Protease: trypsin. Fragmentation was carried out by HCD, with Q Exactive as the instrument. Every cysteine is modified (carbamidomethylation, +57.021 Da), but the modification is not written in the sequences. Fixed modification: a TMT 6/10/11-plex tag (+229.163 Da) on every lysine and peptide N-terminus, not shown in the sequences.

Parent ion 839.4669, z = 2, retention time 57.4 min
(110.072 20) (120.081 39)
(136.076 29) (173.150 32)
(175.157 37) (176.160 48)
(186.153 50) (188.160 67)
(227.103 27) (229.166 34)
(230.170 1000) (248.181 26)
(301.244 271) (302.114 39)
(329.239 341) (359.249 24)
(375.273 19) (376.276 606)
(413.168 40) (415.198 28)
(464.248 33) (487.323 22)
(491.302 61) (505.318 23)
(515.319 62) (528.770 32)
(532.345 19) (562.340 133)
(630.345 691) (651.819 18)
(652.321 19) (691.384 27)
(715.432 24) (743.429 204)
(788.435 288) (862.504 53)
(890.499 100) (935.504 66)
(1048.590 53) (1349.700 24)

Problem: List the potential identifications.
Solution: VWDLFPEADK (0.99)

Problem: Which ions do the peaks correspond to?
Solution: y1 +K = 376.276; y2 +D = 491.302; y3 +A = 562.340; y4 +E = 691.384; y5 +P = 788.435; y6 +F = 935.504; y7 +L = 1048.590; y9 +WD = 1349.700; b1 +V = 329.239; b2 +W = 515.319; b3 +D = 630.345; b4 +L = 743.429; b5 +F = 890.499; y1-NH3 = 359.249; a1 = 301.244; a2 = 487.323; a4 = 715.432; a5 = 862.504; int. PE = 227.103; int. WD = 302.114; int. PEAD = 413.168; int. WDL = 415.198; immonium F = 120.081; whole tag = 230.170